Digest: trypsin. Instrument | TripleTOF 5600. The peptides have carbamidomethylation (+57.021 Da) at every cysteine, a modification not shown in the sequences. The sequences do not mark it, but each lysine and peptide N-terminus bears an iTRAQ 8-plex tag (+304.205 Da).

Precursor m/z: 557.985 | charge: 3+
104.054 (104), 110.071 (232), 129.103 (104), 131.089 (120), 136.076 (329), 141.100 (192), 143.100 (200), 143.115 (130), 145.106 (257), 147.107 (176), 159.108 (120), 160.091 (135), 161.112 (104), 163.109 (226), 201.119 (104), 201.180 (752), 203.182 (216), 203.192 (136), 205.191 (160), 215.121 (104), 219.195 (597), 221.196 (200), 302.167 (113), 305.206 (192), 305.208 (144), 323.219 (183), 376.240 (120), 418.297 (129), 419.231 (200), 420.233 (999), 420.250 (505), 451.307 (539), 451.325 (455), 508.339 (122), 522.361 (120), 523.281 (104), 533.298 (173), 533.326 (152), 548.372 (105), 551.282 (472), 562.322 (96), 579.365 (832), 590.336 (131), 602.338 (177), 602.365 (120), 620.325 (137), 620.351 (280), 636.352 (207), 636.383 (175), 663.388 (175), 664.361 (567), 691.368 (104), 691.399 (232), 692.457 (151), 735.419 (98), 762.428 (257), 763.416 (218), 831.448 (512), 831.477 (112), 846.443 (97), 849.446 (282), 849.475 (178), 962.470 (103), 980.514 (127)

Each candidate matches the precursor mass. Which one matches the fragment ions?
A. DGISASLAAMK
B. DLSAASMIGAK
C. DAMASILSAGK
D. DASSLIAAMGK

B fits best. A count of matched b and y ions gives 3 for A, 10 for B, 3 for C and 3 for D.

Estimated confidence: confident
Labelled peaks:
imm. M 104.054
b1 420.233
y1 451.325
y2 522.361
b2 533.326
b3-H2O 602.338
b3 620.351
b4 691.399
y4 692.457
b5 762.428
b6-H2O 831.448
b6 849.475
b7 980.514